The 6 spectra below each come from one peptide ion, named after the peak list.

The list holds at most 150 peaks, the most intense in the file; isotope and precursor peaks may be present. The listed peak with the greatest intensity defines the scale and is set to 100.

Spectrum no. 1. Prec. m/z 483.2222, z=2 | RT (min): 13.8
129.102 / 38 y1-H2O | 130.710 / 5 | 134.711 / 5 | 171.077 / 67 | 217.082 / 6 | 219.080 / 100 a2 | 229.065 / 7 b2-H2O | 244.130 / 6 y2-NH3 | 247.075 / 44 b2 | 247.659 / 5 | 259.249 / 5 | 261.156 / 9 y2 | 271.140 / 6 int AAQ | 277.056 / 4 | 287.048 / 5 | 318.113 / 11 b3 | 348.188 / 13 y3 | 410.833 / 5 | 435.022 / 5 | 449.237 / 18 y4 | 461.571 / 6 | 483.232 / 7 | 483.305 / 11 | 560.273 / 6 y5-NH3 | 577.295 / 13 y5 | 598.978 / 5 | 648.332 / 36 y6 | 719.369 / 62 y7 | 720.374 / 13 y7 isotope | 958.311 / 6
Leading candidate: DMAAQTSNK [0.99]
Modified residues: none; Precursor error: +1.5 ppm; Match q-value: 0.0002; Precursor neutral mass: 964.430 Da; Order not fixed by the main ion series: D1-M2, N8-K9

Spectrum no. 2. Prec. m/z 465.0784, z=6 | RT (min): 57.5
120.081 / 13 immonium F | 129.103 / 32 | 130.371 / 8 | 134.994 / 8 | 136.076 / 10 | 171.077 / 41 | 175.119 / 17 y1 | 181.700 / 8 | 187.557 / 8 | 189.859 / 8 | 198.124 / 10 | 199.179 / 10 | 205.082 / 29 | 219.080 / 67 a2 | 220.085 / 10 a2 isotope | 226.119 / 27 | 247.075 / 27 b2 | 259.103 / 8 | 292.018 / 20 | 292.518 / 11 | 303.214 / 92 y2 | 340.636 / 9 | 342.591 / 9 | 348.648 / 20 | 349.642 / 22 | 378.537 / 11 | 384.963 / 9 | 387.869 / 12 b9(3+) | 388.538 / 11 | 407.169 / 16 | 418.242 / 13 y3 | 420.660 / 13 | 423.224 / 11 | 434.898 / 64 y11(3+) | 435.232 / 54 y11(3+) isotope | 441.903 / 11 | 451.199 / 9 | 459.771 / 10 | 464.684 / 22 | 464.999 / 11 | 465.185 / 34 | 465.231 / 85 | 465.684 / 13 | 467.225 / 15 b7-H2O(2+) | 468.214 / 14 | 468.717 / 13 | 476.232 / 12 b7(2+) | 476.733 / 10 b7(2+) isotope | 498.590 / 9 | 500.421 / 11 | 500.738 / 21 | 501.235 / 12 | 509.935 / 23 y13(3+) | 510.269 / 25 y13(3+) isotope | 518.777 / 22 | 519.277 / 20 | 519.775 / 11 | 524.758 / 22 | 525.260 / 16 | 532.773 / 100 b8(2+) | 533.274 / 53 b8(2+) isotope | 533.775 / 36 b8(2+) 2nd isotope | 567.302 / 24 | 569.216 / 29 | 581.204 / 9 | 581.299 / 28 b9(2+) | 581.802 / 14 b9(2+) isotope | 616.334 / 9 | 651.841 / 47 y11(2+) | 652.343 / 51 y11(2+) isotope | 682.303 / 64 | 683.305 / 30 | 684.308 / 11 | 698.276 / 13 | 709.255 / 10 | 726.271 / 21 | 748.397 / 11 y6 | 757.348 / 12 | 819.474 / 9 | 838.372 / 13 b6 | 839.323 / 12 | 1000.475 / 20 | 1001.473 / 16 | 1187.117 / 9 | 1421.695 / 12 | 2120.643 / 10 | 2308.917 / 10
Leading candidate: DMC(cam)RFKLLPPPQPDRSVSDKDKR [0.99]
Modified residues: carbamidomethylation on C3; Precursor error: +3.7 ppm; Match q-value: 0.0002; Precursor neutral mass: 2784.427 Da; Order not fixed by the main ion series: D1-M2, C3-K6, P11-Q12, P13-V17, S18-K20

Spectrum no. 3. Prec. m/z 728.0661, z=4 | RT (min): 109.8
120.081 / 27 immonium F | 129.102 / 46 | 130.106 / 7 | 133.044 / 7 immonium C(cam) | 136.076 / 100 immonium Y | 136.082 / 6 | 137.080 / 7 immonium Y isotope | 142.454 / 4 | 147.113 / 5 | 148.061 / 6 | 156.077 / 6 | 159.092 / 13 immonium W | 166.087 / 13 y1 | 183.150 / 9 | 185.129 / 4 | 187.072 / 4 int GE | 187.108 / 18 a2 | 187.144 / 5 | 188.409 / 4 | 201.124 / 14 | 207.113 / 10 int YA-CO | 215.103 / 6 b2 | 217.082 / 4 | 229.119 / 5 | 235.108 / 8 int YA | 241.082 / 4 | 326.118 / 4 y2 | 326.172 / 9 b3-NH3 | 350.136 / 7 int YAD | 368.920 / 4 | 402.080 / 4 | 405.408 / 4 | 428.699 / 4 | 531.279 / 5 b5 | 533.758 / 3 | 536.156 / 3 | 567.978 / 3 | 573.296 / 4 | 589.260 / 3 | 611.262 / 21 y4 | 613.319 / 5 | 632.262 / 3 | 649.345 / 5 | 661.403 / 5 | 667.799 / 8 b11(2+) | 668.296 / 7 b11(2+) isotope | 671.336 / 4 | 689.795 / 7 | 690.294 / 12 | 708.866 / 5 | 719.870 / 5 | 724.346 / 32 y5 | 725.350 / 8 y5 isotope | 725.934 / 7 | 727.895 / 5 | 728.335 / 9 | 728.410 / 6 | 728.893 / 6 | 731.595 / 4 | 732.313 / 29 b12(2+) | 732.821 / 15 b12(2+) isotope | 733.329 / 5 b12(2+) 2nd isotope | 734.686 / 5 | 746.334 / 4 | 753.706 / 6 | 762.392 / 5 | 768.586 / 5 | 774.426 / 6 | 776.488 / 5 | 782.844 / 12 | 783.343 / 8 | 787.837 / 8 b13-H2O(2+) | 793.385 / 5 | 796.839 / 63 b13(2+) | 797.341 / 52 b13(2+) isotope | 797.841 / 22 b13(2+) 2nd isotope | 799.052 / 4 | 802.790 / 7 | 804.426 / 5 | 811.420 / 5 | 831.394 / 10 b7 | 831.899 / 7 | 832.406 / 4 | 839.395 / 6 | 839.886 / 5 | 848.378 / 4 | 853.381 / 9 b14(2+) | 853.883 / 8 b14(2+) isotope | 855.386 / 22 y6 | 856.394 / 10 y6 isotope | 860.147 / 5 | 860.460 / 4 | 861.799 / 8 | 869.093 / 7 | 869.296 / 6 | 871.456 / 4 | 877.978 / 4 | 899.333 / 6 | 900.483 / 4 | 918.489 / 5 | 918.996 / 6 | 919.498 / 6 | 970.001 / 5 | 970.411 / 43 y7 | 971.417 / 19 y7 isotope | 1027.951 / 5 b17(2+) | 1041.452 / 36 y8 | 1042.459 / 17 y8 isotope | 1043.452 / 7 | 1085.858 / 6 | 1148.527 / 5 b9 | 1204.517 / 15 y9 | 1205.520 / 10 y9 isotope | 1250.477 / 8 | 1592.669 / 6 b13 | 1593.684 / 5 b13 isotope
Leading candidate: DVKSTYHWMGEEEIYADMLREC(cam)F [0.99]
Modified residues: carbamidomethylation on C22; Precursor error: -5.3 ppm; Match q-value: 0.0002; Precursor neutral mass: 2908.235 Da; Order not fixed by the main ion series: D1-V2, K3-T5, Y6-H7, W8-M9, G10-E11, R20-E21

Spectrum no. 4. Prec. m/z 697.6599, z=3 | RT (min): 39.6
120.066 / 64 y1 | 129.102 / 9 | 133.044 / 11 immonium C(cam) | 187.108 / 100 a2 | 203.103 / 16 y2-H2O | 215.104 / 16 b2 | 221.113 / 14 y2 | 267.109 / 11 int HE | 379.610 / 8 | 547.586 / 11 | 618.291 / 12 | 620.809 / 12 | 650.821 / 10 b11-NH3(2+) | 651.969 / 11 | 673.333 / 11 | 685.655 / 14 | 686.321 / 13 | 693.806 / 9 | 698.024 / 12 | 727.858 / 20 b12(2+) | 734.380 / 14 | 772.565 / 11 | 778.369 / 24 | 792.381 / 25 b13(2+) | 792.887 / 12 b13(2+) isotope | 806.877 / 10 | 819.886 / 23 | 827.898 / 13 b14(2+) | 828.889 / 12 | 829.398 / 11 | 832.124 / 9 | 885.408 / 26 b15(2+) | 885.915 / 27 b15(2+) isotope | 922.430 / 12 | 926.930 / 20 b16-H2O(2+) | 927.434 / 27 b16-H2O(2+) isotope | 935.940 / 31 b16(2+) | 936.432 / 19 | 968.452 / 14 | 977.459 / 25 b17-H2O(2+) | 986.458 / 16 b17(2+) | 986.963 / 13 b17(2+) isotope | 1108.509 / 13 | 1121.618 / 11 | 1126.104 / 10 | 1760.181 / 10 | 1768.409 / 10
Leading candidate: DVC(cam)EIRESTKVHEADTTT [0.90]
Modified residues: carbamidomethylation on C3; Precursor error: -0.4 ppm; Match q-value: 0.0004; Precursor neutral mass: 2089.958 Da; Order not fixed by the main ion series: D1-V2, C3-H12

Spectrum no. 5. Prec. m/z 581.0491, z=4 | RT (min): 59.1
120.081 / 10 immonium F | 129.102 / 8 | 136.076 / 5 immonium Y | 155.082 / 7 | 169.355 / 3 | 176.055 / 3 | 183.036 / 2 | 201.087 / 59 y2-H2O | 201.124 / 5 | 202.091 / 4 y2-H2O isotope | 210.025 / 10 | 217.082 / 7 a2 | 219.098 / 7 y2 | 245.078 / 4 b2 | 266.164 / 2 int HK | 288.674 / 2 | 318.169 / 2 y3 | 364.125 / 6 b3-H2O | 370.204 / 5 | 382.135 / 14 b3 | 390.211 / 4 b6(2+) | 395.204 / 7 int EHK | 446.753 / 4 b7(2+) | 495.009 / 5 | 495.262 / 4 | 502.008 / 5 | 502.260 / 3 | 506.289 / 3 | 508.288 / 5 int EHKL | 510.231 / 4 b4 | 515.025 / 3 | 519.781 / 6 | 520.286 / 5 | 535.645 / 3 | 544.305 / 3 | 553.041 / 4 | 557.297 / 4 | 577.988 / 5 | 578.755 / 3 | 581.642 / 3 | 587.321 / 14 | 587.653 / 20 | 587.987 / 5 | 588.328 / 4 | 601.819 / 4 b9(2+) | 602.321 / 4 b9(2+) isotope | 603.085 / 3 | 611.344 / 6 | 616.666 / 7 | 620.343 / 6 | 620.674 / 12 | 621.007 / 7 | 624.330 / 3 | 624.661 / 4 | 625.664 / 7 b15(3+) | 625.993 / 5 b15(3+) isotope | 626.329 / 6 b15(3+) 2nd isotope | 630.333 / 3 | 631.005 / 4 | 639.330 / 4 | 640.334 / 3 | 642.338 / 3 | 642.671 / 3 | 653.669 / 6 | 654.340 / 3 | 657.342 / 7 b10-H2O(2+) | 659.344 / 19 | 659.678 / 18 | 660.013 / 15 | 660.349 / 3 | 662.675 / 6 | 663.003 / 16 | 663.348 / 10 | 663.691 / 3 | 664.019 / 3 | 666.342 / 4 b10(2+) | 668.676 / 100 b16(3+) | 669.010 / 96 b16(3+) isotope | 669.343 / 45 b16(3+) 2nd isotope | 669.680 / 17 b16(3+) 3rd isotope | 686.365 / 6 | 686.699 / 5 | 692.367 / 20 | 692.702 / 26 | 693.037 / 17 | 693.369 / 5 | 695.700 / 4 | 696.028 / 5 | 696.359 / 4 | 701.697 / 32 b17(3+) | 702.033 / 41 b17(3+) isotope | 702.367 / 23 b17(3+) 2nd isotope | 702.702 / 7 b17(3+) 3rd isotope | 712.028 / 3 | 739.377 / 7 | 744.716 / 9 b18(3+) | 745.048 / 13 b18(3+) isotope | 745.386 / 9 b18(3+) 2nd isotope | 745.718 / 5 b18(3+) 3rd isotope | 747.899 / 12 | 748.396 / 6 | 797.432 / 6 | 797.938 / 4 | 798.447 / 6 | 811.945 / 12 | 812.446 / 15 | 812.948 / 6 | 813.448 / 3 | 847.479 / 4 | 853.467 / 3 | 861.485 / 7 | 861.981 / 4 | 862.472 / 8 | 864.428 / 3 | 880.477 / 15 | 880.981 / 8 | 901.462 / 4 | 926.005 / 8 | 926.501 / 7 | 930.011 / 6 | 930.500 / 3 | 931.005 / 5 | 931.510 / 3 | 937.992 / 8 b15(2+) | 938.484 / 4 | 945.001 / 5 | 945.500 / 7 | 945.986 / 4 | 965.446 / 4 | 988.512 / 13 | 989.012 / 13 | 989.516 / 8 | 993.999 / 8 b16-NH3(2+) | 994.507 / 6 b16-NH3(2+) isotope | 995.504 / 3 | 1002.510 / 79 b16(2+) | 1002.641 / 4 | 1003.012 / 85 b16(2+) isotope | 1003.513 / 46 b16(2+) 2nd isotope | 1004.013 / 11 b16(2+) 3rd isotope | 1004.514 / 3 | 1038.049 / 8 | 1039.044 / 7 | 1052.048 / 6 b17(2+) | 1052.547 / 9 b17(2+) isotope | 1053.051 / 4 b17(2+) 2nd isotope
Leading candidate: DEHKLRIFYEKRMGAEVEA [0.99]
Modified residues: none; Precursor error: +1.7 ppm; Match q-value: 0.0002; Precursor neutral mass: 2320.167 Da; Order not fixed by the main ion series: D1-E2, L5-R6, F8-Y9, K11-A15

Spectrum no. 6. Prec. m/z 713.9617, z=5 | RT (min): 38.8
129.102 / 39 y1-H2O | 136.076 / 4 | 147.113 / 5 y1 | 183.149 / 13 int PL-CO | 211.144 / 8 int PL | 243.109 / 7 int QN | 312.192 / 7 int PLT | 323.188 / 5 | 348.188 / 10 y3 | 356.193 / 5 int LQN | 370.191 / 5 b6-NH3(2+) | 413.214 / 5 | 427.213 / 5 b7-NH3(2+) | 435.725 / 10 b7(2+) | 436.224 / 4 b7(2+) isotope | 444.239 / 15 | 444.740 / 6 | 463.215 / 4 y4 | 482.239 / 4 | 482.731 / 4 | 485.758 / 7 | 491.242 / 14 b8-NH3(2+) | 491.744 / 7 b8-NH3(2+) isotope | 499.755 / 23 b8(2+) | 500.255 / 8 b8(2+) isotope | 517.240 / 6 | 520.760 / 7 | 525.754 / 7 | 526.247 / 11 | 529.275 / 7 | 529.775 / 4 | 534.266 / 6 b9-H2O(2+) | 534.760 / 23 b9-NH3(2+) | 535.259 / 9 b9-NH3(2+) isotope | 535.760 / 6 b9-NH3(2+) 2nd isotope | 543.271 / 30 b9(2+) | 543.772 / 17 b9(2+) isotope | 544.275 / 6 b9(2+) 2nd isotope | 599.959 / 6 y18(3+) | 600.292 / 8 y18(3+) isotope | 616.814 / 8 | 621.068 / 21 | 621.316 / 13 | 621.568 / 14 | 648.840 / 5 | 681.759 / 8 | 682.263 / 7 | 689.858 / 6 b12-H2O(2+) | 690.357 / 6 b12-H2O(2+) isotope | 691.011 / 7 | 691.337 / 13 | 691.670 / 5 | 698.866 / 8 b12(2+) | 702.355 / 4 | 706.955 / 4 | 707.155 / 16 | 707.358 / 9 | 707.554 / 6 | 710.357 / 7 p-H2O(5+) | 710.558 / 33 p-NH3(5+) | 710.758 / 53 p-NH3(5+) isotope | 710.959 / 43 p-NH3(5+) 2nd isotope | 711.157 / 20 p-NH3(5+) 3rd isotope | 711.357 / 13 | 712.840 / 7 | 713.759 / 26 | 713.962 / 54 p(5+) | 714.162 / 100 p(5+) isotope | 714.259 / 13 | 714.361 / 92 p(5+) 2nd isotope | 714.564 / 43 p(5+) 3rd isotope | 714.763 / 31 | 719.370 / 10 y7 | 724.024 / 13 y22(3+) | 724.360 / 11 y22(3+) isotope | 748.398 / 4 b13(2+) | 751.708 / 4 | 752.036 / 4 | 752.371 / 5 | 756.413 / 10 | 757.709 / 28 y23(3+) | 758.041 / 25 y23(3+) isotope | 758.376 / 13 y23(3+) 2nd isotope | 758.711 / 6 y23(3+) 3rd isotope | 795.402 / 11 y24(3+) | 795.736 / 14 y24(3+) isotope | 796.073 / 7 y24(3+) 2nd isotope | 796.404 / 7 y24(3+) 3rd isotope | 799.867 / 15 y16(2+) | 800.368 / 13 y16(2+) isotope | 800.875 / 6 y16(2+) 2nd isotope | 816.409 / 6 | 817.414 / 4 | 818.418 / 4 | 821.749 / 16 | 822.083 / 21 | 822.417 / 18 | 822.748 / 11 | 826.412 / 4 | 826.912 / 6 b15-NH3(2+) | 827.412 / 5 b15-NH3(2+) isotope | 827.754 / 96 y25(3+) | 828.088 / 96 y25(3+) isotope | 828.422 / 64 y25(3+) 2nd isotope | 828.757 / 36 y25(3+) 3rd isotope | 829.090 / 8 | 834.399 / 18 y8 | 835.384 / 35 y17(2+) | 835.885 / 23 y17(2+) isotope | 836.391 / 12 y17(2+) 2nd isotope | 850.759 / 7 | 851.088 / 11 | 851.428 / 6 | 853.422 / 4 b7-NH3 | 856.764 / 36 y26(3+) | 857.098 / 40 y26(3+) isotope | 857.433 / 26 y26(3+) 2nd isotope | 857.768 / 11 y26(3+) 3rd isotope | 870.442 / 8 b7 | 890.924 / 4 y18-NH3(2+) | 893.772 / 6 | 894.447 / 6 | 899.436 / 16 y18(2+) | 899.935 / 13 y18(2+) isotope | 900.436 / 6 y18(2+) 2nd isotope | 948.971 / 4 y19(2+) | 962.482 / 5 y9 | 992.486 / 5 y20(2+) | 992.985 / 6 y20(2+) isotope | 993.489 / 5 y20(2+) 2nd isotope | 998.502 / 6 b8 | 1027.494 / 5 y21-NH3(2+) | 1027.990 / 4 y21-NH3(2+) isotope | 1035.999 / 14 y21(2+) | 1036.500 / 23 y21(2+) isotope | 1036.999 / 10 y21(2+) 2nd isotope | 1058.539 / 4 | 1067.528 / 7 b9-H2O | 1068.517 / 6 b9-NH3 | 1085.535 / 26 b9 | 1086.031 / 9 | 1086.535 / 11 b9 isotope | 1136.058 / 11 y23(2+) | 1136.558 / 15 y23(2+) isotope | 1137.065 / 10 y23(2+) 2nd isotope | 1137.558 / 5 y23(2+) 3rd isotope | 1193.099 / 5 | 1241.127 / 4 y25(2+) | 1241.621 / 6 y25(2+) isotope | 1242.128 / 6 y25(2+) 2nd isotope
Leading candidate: DKRDLQNQSPLTVSSVKASSSSSNSKDGAKDSNK [0.99]
Modified residues: none; Precursor error: +3.0 ppm; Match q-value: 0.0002; Precursor neutral mass: 3564.772 Da; Order not fixed by the main ion series: D1-N7, S19-S25, G28-K30, S32-N33

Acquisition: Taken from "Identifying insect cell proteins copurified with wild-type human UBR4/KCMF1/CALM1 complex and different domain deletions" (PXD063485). The sample analysed here came from Trichoplusia ni. Sample details: strain: High Five cells; material: purified recombinant human UBR4/KCMF1/CALM1 complex with copurified insect proteins; extract: HisTrap affinity and size-exclusion purification. Digested with Asp-N. Measured on Orbitrap Exploris 480 (HCD).